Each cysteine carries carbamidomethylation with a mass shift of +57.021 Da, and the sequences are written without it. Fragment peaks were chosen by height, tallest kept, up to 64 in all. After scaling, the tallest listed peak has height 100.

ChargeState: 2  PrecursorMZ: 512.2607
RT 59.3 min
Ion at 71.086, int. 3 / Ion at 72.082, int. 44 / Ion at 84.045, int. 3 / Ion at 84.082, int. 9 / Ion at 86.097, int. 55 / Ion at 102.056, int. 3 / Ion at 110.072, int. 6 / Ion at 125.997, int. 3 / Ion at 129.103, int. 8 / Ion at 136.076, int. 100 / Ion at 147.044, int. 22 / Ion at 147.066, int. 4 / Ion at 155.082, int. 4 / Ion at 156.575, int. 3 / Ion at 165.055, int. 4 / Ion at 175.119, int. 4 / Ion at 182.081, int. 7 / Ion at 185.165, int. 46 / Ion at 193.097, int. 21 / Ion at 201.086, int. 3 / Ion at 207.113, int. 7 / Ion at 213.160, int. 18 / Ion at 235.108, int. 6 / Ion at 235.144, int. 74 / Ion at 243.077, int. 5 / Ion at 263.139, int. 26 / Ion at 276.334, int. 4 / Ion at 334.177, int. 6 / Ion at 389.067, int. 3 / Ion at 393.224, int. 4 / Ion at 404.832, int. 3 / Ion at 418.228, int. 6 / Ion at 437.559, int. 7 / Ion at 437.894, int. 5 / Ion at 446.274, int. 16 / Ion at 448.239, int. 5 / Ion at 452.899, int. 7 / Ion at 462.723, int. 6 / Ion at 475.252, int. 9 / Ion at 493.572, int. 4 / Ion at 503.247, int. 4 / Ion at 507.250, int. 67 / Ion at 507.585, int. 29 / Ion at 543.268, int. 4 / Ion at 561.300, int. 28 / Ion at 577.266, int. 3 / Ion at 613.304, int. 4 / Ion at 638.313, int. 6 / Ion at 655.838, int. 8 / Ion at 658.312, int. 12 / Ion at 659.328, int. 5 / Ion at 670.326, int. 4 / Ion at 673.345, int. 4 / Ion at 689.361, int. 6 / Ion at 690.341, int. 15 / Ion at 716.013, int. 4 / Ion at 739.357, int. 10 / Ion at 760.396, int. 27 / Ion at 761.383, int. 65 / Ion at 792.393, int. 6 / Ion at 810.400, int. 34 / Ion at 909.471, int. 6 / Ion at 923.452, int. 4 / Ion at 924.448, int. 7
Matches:
- VYNDEQKK | 55%
Observed mass: 1022.507 Da
Fragment matches:
mz,ion
761.383,y6
924.448,y7
462.723,y7 2+
263.139,b2
129.103,y1-H2O
235.144,a2
503.247,parent-H2O 2+
72.082,Imm-V
84.045,Imm-E-H2O
84.082,Imm-K-NH3
102.056,Imm-E
136.076,Imm-Y
Likely interfering peptide: IVATYGPSSK/2 at m/z 511.78, with b2 213.160, y4 418.228, y5 475.252, y6 638.313, y7 739.357, y8 810.400, y9 909.471

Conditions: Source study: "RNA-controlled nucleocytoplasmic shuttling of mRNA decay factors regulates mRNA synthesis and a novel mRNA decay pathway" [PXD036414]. This one is from Saccharomyces cerevisiae. Sample details: treatment: anti-FLAG pull-down (bait Xrn1-FLAG); extract: SDS-PAGE in-gel tryptic digest. The digestion used trypsin. Instrument used: Q Exactive. Fragmentation used: HCD.